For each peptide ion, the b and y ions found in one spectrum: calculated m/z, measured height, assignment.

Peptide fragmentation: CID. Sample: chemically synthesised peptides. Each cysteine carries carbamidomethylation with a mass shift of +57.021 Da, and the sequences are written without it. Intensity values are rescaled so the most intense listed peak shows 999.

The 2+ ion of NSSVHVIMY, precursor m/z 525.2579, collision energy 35
182.0812 413 y1
202.0822 48 b2
263.1244 1 b5++
289.1143 4 b3
313.1216 678 y2
369.2007 31 b7++
381.2044 2 y6++
388.1827 16 b4
424.7204 10 y7++
426.2057 235 y3
434.7209 232 b8++
468.2364 24 y8++
525.2416 1 b5
525.2741 1 y4
624.3100 75 b6
662.3331 33 y5
737.3940 891 b7
761.4014 42 y6
848.4335 149 y7
868.4346 999 b8
935.4655 16 y8

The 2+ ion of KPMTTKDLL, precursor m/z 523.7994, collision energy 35
226.1550 89 b2
245.1860 75 y2
280.1490 1 b5++
295.1814 2 y5++
344.1965 14 b6++
357.1955 69 b3
360.2129 11 y3
401.7100 109 b7++
411.2255 14 y7++
458.2432 999 b4
458.2520 999 b8++
459.7519 361 y8++
488.3079 50 y4
559.2908 128 b5
589.3555 50 y5
687.3858 157 b6
690.4033 190 y6
802.4128 133 b7
821.4437 163 y7
915.4968 34 b8
918.4965 480 y8

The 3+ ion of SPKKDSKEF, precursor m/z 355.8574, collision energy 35
157.0972 136 b3++
166.0863 292 y1
185.0921 168 b2
212.1155 40 y3++
221.1446 96 b4++
255.6316 54 y4++
278.6581 917 b5++
295.1288 66 y2
313.1450 210 y5++
313.1870 210 b3
322.1741 36 b6++
377.1925 112 y6++
386.2216 427 b7++
423.2238 86 y3
441.2400 327 y7++
441.2820 327 b4
450.7429 611 b8++
489.7664 999 y8++
510.2558 368 y4
556.3090 56 b5
625.2828 65 y5
643.3409 6 b6
753.3777 22 y6
771.4359 5 b7

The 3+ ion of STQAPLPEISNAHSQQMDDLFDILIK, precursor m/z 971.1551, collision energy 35
301.1996 1 y5++
317.1456 10 b3
373.2809 3 y3
388.1827 50 b4
431.2758 1 y7++
485.2354 2 b5
486.3650 7 y4
546.3028 1 y9++
598.3195 22 b6
601.3920 2 y5
675.8523 1 y11++
695.3723 1 b7
717.3546 1 b14++
748.4603 5 y6
781.3839 1 b15++
783.3976 2 y13++
824.4149 3 b8
845.4132 2 b16++
851.9271 6 y14++
861.5444 7 y7
887.4456 5 y15++
910.9334 4 b17++
937.4989 8 b9
976.5714 6 y8
987.9831 28 y17++
1024.5310 1 b10
1025.9603 3 b19++
1044.5251 18 y18++
1091.5983 7 y9
1109.0464 7 y19++
1138.5739 1 b11
1156.0366 2 b21++
1157.5729 295 y20++
1209.6110 2 b12
1214.1149 16 y21++
1222.6388 5 y10
1262.6412 999 y22++
1270.0922 2 b23++
1298.1598 172 y23++
1326.6342 5 b24++
1346.6699 2 b13
1350.6974 6 y11
1362.1891 13 y24++
1383.1761 1 b25++
1412.7129 1 y25++
1433.7019 1 b14
1478.7560 2 y12
1561.7605 1 b15
1565.7880 3 y13
1702.8469 2 y14
1773.8840 1 y15
1887.9269 1 y16
1974.9590 1 y17

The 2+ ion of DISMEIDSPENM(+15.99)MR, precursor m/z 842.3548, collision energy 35
306.1594 14 y2
316.1503 30 b3
440.6862 8 y7++
447.1908 23 b4
453.1948 62 y3
498.1997 6 y8++
567.2378 117 y4
576.2334 390 b5
619.2630 31 y10++
684.7833 105 y11++
689.3174 363 b6
696.2803 46 y5
728.2993 336 y12++
784.8413 18 y13++
793.3331 999 y6
804.3444 362 b7
880.3652 773 y7
891.3764 456 b8
988.4292 13 b9
995.3921 880 y8
1108.4762 431 y9
1117.4718 70 b10
1231.5148 38 b11
1237.5188 194 y10
1368.5592 35 y11
1378.5500 33 b12
1455.5913 27 y12
1509.5906 75 b13

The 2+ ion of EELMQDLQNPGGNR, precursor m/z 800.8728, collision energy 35
259.0925 17 b2
289.1619 15 y2
346.1833 29 y3
371.6832 4 y7++
372.1765 44 b3
403.2048 37 y4
428.2252 5 y8++
500.2576 999 y5
503.2170 23 b4
549.7679 35 y10++
614.3005 652 y6
615.2882 155 y11++
631.2756 48 b5
671.8303 153 y12++
736.3516 12 y13++
742.3591 278 y7
746.3026 77 b6
855.4431 154 y8
859.3866 123 b7
970.4701 325 y9
987.4452 235 b8
1098.5287 209 y10
1101.4882 415 b9
1198.5409 12 b10
1229.5691 79 y11
1255.5624 23 b11
1312.5837 17 b12
1342.6532 12 y12
1426.6267 38 b13

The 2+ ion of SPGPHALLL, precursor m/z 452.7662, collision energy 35
132.1019 79 y1
185.0921 38 b2
242.1135 10 b3
245.1860 229 y2
274.1348 3 b6++
330.6768 47 b7++
332.2130 1 y6++
339.1663 3 b4
358.2700 18 y3
360.7238 116 y7++
387.2189 999 b8++
409.2502 106 y8++
476.2252 57 b5
547.2623 37 b6
566.3661 4 y5
660.3464 368 b7
663.4188 18 y6
720.4403 79 y7
773.4304 787 b8
817.4930 3 y8

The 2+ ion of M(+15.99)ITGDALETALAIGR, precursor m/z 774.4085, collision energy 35
232.1404 281 y2
261.1267 160 b2
345.2245 383 y3
351.2189 1 y7++
362.1744 113 b3
415.7402 6 y8++
416.2616 757 y4
419.1959 30 b4
529.3456 490 y5
534.2228 191 b5
565.3142 7 y11++
593.8250 4 y12++
600.3828 369 y6
605.2599 250 b6
644.3488 86 y13++
701.4304 696 y7
718.3440 368 b7
830.4730 999 y8
847.3866 326 b8
943.5571 655 y9
948.4343 161 b9
1014.5942 476 y10
1019.4714 229 b10
1129.6212 175 y11
1132.5554 427 b11
1186.6426 672 y12
1203.5925 448 b12
1287.6903 965 y13
1316.6766 799 b13
1373.6981 58 b14
1400.7744 22 y14

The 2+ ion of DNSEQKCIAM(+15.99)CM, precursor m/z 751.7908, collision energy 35
230.0771 8 b2
310.0890 455 y2
317.1092 29 b3
446.1518 70 b4
457.1244 375 y3
465.1892 19 y7++
488.2137 25 b8++
528.1615 438 y4
529.2185 105 y8++
574.2103 157 b5
593.7398 56 y9++
597.2499 129 b10++
637.2558 197 y10++
641.2455 234 y5
677.2653 999 b11++
694.2773 458 y11++
702.3053 364 b6
801.2762 217 y6
862.3359 95 b7
929.3712 206 y7
975.4200 759 b8
1046.4572 539 b9
1057.4297 207 y8
1186.4723 39 y9
1193.4926 572 b10
1273.5044 25 y10
1353.5232 7 b11
1387.5472 3 y11

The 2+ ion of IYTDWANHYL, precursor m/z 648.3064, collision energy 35
277.1547 289 b2
295.1652 60 y2
378.2024 94 b3
402.1954 10 y6++
432.2242 81 y3
459.7089 2 y7++
493.2293 106 b4
501.2274 131 b8++
510.2327 50 y8++
546.2671 215 y4
582.7591 333 b9++
591.7643 100 y9++
617.3042 355 y5
679.3086 105 b5
750.3457 98 b6
803.3835 272 y6
864.3887 32 b7
918.4105 227 y7
1001.4476 113 b8
1019.4581 999 y8
1164.5109 44 b9
1182.5215 66 y9